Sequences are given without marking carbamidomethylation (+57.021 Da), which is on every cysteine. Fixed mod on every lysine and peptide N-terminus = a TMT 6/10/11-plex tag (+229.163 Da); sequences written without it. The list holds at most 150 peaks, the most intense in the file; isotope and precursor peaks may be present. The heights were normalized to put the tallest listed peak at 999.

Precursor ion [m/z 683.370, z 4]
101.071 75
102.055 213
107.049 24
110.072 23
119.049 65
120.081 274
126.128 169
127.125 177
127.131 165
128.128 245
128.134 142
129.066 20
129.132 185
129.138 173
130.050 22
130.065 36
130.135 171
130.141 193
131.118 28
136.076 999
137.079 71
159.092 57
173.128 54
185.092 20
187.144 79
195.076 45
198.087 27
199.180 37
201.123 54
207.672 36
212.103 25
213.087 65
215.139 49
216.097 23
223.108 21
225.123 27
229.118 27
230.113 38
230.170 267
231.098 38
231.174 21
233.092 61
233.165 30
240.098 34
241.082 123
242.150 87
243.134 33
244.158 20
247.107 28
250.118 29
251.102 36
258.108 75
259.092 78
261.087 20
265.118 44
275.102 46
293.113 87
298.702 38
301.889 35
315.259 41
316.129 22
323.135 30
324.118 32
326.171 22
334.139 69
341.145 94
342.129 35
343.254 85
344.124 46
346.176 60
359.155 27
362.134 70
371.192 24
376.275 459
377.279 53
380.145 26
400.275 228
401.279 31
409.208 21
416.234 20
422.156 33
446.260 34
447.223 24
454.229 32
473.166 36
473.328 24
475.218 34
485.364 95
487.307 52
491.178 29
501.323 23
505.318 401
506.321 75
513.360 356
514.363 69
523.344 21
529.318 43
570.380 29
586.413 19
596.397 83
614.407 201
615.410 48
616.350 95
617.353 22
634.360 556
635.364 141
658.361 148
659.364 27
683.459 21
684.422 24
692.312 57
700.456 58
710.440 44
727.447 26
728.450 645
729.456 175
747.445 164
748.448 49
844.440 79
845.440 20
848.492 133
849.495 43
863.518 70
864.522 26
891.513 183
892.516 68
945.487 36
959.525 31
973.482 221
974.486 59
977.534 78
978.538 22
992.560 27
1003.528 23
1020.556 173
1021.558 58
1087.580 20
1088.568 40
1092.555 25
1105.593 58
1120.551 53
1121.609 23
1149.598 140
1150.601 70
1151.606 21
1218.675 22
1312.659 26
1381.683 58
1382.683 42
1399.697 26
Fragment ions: imm(Q) = 101.071, imm(E) = 102.055, tag reporter = 126.128, tag reporter = 127.125, tag reporter = 127.131, tag reporter = 128.128, tag reporter = 128.134, tag reporter = 129.132, tag reporter = 129.138, tag reporter = 130.135, tag reporter = 130.141, imm(Y) = 136.076, imm(Y) isotope = 137.079, internal SL-CO = 173.128, internal IT-CO = 187.144, internal TN-H2O = 198.087, internal SL = 201.123, internal ET-H2O = 213.087, internal IT = 215.139, internal TN = 216.097, internal YS-CO = 223.108, internal IE-H2O = 225.123, internal QE-CO = 230.113, intact tag = 230.170, internal ET = 231.098, intact tag isotope = 231.174, internal YS-H2O = 233.092, internal QE-H2O = 240.098, internal EE-H2O = 241.082, internal IQ = 242.150, internal IE = 243.134, y2-H2O 2+ = 244.158, internal YS = 251.102, internal QE = 258.108, internal EE = 259.092, internal YE-CO = 265.118, internal YE-H2O = 275.102, internal YE = 293.113, a1 = 315.259, internal QET-H2O = 341.145, b1 = 343.254, internal QET = 359.155, internal EYS-H2O = 362.134, internal IQE = 371.192, y1 = 376.275, y1 isotope = 377.279, internal EYS = 380.145, b2 = 400.275, b2 isotope = 401.279, y5-NH3 2+ = 416.234, internal YEE = 422.156, a3 = 485.364, y2-H2O = 487.307, y2 = 505.318, y2 isotope = 506.321, b3 = 513.360, b3 isotope = 514.363, a4 = 586.413, b4-H2O = 596.397, b4 = 614.407, b4 isotope = 615.410, y3-H2O = 616.350, y3-H2O isotope = 617.353, y3 = 634.360, y3 isotope = 635.364, a5 = 700.456, b5-H2O = 710.440, b5 = 728.450, b5 isotope = 729.456, y4 = 747.445, y4 isotope = 748.448, y5 = 848.492, y5 isotope = 849.495, a6 = 863.518, a6 isotope = 864.522, b6 = 891.513, b6 isotope = 892.516, y6-H2O = 959.525, y6 = 977.534, y6 isotope = 978.538, a7 = 992.560, b7-NH3 = 1003.528, b7 = 1020.556, b7 isotope = 1021.558, y7-H2O = 1087.580, y7-NH3 = 1088.568, y7 = 1105.593, a8 = 1121.609, b8 = 1149.598, b8 isotope = 1150.601, b8 2nd isotope = 1151.606, y8 = 1218.675, b9 = 1312.659, b10-H2O = 1381.683, b10-H2O isotope = 1382.683, b10 = 1399.697
Sequence: IGITNYEEYSLIQETIEEK (confident)
Calculated mass: 2729.4417 Da | Share of listed intensity explained: 81% | Backbone bonds with an ion: 18 of 18 | Protein: Talin-2 (Tln2, Q71LX4) | Position in protein: 121-139 | Species: Mus musculus | Neutral mass: 2729.451 Da

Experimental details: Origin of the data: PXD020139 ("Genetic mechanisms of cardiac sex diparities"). The sample derives from Mus musculus. The sample: material: heart; mixed conditions: sexes and strains or genotypes in one TMT set; fraction: 3. Digestion of the proteins employed trypsin. Precursors were fragmented using HCD; instrument: Q Exactive HF.